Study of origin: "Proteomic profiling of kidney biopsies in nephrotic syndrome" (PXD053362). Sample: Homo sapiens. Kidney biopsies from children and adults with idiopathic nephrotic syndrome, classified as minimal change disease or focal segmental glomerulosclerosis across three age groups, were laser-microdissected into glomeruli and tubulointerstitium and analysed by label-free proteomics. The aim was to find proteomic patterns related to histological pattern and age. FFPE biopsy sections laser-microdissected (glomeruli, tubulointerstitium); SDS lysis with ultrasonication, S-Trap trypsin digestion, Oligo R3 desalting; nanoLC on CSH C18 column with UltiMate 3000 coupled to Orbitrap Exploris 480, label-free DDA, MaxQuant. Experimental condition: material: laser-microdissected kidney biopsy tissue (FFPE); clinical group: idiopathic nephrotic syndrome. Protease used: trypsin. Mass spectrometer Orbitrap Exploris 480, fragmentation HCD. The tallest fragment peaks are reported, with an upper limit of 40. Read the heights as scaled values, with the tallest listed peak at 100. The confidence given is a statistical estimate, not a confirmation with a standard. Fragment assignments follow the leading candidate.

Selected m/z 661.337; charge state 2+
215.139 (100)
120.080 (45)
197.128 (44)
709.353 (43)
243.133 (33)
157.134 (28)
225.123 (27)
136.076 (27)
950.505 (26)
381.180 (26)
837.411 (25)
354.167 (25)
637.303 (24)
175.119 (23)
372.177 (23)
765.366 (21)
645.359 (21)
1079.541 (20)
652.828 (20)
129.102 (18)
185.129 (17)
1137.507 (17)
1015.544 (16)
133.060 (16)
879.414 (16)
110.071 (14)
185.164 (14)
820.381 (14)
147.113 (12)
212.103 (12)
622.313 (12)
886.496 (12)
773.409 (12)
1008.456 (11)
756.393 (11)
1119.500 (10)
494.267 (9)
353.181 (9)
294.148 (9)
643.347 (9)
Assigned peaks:
147.113 → y1
294.148 → y2
381.180 → y3
494.267 → y4
622.313 → y5
709.353 → y6
837.411 → y7
950.505 → y8
1079.541 → y9
243.133 → b2
372.177 → b3
129.102 → y1-H2O
645.359 → y6-CH4SO
820.381 → y7-NH3
886.496 → y8-CH4SO
1015.544 → y9-CH4SO
225.123 → b2-H2O
354.167 → b3-H2O
215.139 → a2
652.828 → prec-NH3 2+
Top hit: EIELQSQLSM[Oxidation]K, probability 0.99
Modifications: oxidation on M10; Molecular formula: C55H96N14O21S; Neutral mass: 1320.659 Da; Order not shown by the fragments: E1-I2